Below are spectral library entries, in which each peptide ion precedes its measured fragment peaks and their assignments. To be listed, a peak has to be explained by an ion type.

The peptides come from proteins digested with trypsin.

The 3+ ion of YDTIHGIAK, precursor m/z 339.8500
110.071 17 immonium H
129.102 25 y1-H2O
130.086 15 y1-NH3
136.075 100 immonium Y
147.112 15 y1
189.086 8 int. DT-CO
195.087 7 int. HG
217.082 5 int. DT
218.149 12 y2
263.160 7 y5²⁺
279.097 5 b2
308.171 10 int. IHG
319.702 4 y6²⁺
370.226 5 y7²⁺
379.208 8 int. HGIA
388.254 16 y4
427.740 7 y8²⁺
525.313 23 y5
638.400 4 y6
How sure: secure, 99%

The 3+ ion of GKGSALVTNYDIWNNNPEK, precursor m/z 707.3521
129.102 18 y1-H2O
136.076 32 immonium Y
147.112 8 y1
159.092 39 immonium W
186.123 7 b2
198.087 7 int. TN-H2O
201.123 9 int. VT
216.098 18 int. TN
227.102 7 int. PE
229.093 6 int. NN
278.113 6 int. NY
279.097 7 int. YD
329.181 9 int. GSAL
373.208 42 y3
393.139 7 int. NYD
401.213 6 b5
428.250 7 int. LVTN
442.698 11 y7-NH3²⁺
451.211 6 y7²⁺
487.250 15 y4
494.186 11 int. TNYD
514.297 22 b6
601.292 15 y5
613.365 31 b7
698.307 11 y6-NH3
714.411 12 b8
715.335 61 y6
828.457 16 b9
884.391 12 y7-NH3
901.415 100 y7
1014.500 21 y8
1089.523 6 b11-NH3
1106.546 32 b11
1129.528 25 y9
1219.625 12 b12
1292.586 6 y10
How sure: secure, 99%

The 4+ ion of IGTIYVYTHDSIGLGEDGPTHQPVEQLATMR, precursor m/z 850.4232
171.113 29 b2
187.144 19 int. TI-CO
199.107 19 int. PT
215.139 25 int. TI
254.150 34 b3-H2O
272.160 38 b3
478.244 15 y4
782.897 49 y14²⁺
840.411 17 y15²⁺
848.427 13 y7
933.442 39 y17²⁺
951.127 12 y26³⁺
1005.480 30 y27³⁺
1018.495 44 y19²⁺
1044.549 100 y9
1095.867 15 y30³⁺
1118.550 13 y21²⁺
1172.608 22 y10
1176.067 20 y22²⁺
1232.594 12 b11-H2O
1250.599 12 b11
How sure: secure, 99%